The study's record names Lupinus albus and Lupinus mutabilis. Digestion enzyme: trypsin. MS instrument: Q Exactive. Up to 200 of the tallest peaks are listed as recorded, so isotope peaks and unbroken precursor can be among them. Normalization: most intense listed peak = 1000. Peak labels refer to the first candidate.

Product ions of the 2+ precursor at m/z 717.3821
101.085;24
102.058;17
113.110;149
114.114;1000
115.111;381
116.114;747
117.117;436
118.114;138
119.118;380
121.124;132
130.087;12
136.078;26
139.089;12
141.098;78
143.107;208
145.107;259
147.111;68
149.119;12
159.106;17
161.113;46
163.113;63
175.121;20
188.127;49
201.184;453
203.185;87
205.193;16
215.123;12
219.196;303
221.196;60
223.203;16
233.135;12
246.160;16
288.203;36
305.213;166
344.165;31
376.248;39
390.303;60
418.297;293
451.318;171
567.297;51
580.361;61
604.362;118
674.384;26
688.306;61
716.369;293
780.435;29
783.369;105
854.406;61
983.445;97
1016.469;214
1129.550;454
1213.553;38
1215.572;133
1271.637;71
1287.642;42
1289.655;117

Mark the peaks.
y1 +K[iTRAQ8plex] = 451.32; y2 +E = 580.36; y4 +EA = 780.44; y6 +C[Methylthio]S = 1016.47; b1 +[iTRAQ8plex]-I = 418.30; b2 +C[Methylthio] = 567.30; b4 +SE = 783.37; b5 +A = 854.41; b6 +E = 983.45; a1 = 390.30; cleaved tag = 305.21; reporter ion = 113.11; reporter ion = 114.11; reporter ion = 115.11; reporter ion = 116.11; reporter ion = 117.12; reporter ion = 118.11; reporter ion = 119.12

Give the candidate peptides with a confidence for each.
[iTRAQ8plex]-IC[Methylthio]SEAEK[iTRAQ8plex], probability 0.99

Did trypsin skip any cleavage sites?
Missed sites: 0.

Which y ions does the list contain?
y1, y2, y4 and y6.

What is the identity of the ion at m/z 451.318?
The ion y1 gives the peak at m/z 451.318; it corresponds to the last residue (K), charge 1+.

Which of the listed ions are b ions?
b1, b2, b4, b5 and b6.